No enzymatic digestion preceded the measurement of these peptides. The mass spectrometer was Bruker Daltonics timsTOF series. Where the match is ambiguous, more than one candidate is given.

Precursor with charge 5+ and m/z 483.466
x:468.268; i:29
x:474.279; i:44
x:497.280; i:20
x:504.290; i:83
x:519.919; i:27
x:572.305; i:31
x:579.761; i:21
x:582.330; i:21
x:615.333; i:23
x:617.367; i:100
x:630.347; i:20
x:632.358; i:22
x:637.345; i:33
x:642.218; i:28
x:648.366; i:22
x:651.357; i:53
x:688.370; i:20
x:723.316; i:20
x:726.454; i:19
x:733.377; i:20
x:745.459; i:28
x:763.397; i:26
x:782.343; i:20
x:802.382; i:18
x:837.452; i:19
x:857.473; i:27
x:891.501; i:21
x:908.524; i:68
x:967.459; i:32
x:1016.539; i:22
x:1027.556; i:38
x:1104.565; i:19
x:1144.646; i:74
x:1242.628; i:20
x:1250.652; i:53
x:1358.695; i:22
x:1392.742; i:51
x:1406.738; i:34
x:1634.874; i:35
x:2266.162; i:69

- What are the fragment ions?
  617.367 is y5; 745.459 is y6 +K; 908.524 is y7 +Y; 1144.646 is y9 +HV; 1392.742 is y11 +TF; 1634.874 is y13 +NK; 504.290 is b4; 651.357 is b5 +F; 1406.738 is b11; 637.345 is b15+++; 891.501 is y7-NH3; 688.370 is y11-NH3++; 1104.565 is b9-H2O

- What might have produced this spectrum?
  {"FTRVFQNKTFHVYKLSRNK": "99%"}

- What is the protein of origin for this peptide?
  Protein C-mannosyl-transferase DPY19L3 (DPY19L3, Q6ZPD9), residues 698 to 716.

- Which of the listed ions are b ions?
  b4, b5, b11 and b15.

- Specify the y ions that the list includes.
  y5, y6, y7, y9, y11 and y13.

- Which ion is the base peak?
  The ion y5 gives the peak at m/z 617.367; it corresponds to the last 5 residues (LSRNK), charge 1+.